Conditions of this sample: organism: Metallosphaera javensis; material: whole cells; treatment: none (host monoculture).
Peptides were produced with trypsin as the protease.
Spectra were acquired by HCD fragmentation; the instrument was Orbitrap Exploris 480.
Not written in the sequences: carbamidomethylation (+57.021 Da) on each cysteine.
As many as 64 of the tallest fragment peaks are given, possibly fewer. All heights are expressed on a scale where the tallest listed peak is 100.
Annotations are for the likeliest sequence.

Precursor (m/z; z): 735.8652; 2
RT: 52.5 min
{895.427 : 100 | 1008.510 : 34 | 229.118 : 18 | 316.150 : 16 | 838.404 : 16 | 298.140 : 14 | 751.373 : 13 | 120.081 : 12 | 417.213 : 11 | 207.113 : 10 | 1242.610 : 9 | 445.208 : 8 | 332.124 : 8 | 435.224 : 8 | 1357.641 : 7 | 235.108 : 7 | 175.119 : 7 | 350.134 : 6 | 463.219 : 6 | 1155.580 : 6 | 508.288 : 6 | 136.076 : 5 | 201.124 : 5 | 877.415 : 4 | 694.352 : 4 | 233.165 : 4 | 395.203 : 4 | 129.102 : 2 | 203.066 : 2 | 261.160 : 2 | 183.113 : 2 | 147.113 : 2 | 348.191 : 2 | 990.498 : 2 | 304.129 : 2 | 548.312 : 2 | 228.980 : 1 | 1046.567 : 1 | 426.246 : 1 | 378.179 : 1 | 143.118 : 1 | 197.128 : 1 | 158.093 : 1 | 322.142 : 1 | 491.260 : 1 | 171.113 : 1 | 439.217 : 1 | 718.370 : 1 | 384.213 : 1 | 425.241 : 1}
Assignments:
175.119  y1
395.203  y3
508.288  y4
694.352  y6
751.373  y7
838.404  y8
895.427  y9
1008.510  y10
1155.580  y11
1242.610  y12
1357.641  y13
229.118  b2
316.150  b3
463.219  b4
158.093  y1-NH3
378.179  y3-NH3
491.260  y4-NH3
877.415  y9-H2O
990.498  y10-H2O
298.140  b3-H2O
445.208  b4-H2O
201.124  a2
435.224  a4
143.118  internal IG-CO
171.113  internal IG
203.066  internal N[+0.9840]S
207.113  internal SF-CO
233.165  internal FI-CO
235.108  internal SF
261.160  internal FI
332.124  internal N[+0.9840]SF-H2O
348.191  internal SFI
350.134  internal N[+0.9840]SF
120.081  imm. F
136.076  imm. Y
Top hit: IN[+0.9840]SFIGSGGELGYR
Confidence in the match: very high
PTMs: deamidation on N2 | Chemical formula: C65H99N17O22 | Precursor mass error: +0.5 ppm | Share of listed intensity explained: 92% | Observed mass: 1469.716 Da | Order not fixed by the main ion series: G9-E10, G12-Y13